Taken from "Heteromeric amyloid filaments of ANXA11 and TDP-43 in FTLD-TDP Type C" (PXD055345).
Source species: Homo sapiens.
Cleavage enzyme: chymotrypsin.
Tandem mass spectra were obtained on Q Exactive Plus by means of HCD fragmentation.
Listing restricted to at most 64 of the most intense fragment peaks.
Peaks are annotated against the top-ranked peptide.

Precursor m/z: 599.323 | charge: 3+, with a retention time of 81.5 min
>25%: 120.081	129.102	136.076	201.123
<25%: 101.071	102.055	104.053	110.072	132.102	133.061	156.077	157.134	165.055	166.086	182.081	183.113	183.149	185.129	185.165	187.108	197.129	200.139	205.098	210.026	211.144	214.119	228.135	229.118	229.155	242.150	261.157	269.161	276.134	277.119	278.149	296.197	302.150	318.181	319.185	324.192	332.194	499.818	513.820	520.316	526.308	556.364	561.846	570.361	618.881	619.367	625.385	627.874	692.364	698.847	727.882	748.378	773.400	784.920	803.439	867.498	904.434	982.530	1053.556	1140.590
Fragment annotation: 156.077 is y(1)+ +H, 269.161 is y(2)+ +I, 526.308 is y(4)+ +TR, 867.498 is y(7)+ +ELV, 982.530 is y(8)+ +D, 1053.556 is y(9)+ +A, 1140.590 is y(10)+ +S, 692.364 is y(13)++ +GSV, 727.882 is y(14)++ +A, 229.118 is b(2)+ +EV, 324.192 is b(3)-H2O+, 102.055 is a(1)+, 201.123 is a(2)+, 242.150 is internal IAG, 110.072 is immonium H
Proposed sequence: EVIAGSVSADELVTRIH
Chance of being right: 99%
Also possible: none in contention
Mods: none
Formula: C77H130N22O27
Share of listed intensity explained: 25%
Cleavages seen: 10 of 16
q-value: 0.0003
From protein: UBX domain-containing protein 4 (UBXN4, Q92575)
Location: 91-107
Residues the ladder does not order: E1-V2, G5-V7, E11-V13, T14-R15